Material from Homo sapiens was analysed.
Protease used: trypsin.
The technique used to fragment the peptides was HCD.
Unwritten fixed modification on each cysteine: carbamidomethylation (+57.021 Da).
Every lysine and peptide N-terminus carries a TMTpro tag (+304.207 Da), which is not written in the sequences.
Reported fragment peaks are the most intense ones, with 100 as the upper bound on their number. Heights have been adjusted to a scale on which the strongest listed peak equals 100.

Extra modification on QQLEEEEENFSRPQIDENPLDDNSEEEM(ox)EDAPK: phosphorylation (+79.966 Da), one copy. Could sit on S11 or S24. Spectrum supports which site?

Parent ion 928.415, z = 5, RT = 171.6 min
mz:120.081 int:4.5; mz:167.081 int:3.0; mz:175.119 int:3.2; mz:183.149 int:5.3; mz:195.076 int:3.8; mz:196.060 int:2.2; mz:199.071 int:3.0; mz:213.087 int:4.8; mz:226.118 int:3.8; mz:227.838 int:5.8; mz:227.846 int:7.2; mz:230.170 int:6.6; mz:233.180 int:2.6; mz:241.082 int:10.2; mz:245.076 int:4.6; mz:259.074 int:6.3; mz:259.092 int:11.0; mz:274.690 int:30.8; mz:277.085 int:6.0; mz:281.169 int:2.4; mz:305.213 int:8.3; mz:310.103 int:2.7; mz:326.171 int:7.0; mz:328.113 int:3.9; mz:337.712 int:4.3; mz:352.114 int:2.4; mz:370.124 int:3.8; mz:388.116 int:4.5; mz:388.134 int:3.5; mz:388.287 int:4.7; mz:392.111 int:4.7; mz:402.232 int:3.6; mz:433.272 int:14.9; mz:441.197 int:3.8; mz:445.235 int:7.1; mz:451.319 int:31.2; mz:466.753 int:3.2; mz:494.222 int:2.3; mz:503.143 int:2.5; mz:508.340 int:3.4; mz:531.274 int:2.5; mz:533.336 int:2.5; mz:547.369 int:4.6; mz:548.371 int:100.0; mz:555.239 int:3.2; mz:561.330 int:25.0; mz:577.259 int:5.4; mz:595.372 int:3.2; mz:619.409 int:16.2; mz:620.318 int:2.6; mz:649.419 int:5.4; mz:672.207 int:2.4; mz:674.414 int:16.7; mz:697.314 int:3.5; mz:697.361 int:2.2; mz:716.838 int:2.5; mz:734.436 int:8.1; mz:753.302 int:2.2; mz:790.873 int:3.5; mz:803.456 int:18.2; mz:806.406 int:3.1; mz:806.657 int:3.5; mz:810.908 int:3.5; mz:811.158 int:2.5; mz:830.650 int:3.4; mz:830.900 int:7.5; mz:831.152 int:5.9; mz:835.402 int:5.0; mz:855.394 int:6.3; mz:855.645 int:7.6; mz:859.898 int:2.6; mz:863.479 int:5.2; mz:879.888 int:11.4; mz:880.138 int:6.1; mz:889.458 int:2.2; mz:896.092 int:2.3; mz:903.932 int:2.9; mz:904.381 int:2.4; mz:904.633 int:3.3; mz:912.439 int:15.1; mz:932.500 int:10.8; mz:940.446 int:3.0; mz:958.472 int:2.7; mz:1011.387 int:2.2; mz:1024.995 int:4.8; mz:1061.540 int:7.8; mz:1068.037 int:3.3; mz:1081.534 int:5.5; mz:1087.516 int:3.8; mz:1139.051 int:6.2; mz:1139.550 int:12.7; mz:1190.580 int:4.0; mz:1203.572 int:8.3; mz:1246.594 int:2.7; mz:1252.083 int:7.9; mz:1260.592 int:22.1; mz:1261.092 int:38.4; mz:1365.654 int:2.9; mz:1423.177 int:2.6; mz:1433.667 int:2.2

Putting the modification on S24 matches b12^2+ at 912.439, b17^2+ at 1203.572 and b18^2+ at 1260.592; putting it on S11 does not. The position is S24, as in QQLEEEEENFSRPQIDENPLDDNS(ph)EEEM(ox)EDAPK.

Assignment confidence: almost certain
Peak assignments:
548.37  y2
1261.09  b18^2+ isotope
451.32  y1
274.69  y2^2+
561.33  b2
1260.59  b18^2+
803.46  b4
674.41  b3
619.41  y3
912.44  b12^2+
433.27  b1
1139.55  y7
259.09  int(EE)
932.50  b5
241.08  int(EE-H2O)
305.21  tag ion
1203.57  b17^2+
734.44  y4
1252.08  b18-NH3^2+
1061.54  b6
326.17  int(PLD)
259.07  int(EM(ox)-H2O)
1139.05  b16^2+
277.09  int(EM(ox))
1081.53  b15^2+
863.48  y5
1025.00  b14^2+
392.11  int(M(ox)ED)
245.08  int(DE)
120.08  imm F
1190.58  b7
370.12  int(EEE-H2O)
441.20  int(PLDD)
226.12  int(PQ)
388.13  int(EEE)
697.31  int(PQIDEN)
555.24  int(PLDDN)
903.93  b12-NH3^2+
1365.65  b20^2+
1423.18  b21^2+
533.34  a2
1433.67  b9